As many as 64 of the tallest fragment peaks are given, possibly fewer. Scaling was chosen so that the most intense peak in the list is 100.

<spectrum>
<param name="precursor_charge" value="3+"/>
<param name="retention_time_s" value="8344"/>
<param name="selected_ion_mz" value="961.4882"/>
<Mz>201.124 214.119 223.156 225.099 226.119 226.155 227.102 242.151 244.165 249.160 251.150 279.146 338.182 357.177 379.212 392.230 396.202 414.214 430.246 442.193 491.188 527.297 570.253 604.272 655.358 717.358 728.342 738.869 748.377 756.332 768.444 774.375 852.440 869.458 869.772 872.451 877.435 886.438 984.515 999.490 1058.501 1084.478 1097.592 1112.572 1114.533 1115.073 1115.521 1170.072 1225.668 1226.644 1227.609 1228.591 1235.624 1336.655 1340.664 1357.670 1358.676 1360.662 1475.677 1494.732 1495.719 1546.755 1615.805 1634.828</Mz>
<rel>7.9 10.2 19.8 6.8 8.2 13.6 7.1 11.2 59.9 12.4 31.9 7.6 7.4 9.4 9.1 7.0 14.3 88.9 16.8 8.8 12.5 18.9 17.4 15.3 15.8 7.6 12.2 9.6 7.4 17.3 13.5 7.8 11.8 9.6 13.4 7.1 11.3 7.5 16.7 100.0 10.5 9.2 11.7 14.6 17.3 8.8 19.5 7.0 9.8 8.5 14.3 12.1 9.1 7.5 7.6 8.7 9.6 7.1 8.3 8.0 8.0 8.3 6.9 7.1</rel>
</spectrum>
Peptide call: YIHLQLTDIQYSASHIPQSEQWPK
Estimated confidence: firm
Not ruled out: none
Mods: none
Elemental formula: C132H196N34O39
Precursor error: +1.0 ppm
Bonds covered: 14 of 23
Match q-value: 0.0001
Protein: Vitellogenin-5 (vit-5, P06125)
Location: 67-90
Peak assignments: 999.490 is y8, 414.214 is b3, 244.165 is y2, 251.150 is internal-IH, 223.156 is internal-IH-CO, 527.297 is b4, 570.253 is internal-PQSEQ, 1114.533 is y19²⁺, 756.332 is internal-PQSEQW, 430.246 is y3, 984.515 is b8, 655.358 is b5, 1112.572 is y9, 396.202 is b3-H2O, 226.155 is y2-H2O, 768.444 is b6, 249.160 is a2, 1097.592 is b9, 877.435 is b15-NH3²⁺, 242.151 is internal-LQ, 1225.668 is b10, 738.869 is y13-H2O²⁺, 357.177 is internal-DIQ, 442.193 is internal-PQSE, 226.119 is internal-PQ, 1494.732 is y13, 774.375 is y6, 1336.655 is y11, 338.182 is internal-SHI, 1170.072 is y20-NH3²⁺, 1615.805 is b14-H2O, 225.099 is internal-SH

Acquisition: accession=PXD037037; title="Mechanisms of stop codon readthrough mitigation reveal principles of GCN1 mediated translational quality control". Organisms in this study: Caenorhabditis elegans and Homo sapiens. Proteins were cut into peptides with trypsin. Peptides were fragmented with HCD and the spectra were recorded on Q Exactive HF.